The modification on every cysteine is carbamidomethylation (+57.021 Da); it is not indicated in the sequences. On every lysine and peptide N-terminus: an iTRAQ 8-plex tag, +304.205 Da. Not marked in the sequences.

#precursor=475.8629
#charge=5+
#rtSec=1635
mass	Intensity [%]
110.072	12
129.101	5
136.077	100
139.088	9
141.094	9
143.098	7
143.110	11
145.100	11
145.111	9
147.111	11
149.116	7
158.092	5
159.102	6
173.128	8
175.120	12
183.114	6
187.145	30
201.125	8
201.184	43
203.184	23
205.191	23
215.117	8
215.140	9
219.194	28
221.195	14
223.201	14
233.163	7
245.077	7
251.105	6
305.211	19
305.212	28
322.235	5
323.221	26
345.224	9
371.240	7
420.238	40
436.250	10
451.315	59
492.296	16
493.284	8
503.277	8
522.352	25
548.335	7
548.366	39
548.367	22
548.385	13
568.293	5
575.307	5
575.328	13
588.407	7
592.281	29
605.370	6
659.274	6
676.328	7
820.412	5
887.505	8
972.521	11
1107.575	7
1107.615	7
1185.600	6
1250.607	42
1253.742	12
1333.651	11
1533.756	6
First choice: MRPPEGYDTVTLYPK - very high
PTMs: only the fixed ones
Molecular formula: C94[13C]14H171N25[15N]2O30S
Monoisotopic mass: 2374.2816 Da
Precursor mass error: -1.5 ppm
Matched intensity: 31%
Bonds covered: 7 of 14
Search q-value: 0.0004
From protein: PDZ and LIM domain protein 3 (PDLIM3, A0ABI7X2V7)
Organism: Felis catus
Observed mass: 2374.278 Da
Residues whose order the peaks leave open: R2-G6, V10-Y13
Fragment assignments: 136.077 Y immonium, 305.211 intact tag, 436.250 b1, 451.315 y1, 548.367 y2, 568.293 b7(2+), 575.328 b2-17, 676.328 b9(2+), 972.521 b6, 1250.607 b8, 1333.651 b9-18, 1533.756 b11-18

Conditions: The sample material stems from Felis catus. Sample details: time: 7 days post-infection. Proteolysis: trypsin. Spectrometer: TripleTOF 5600.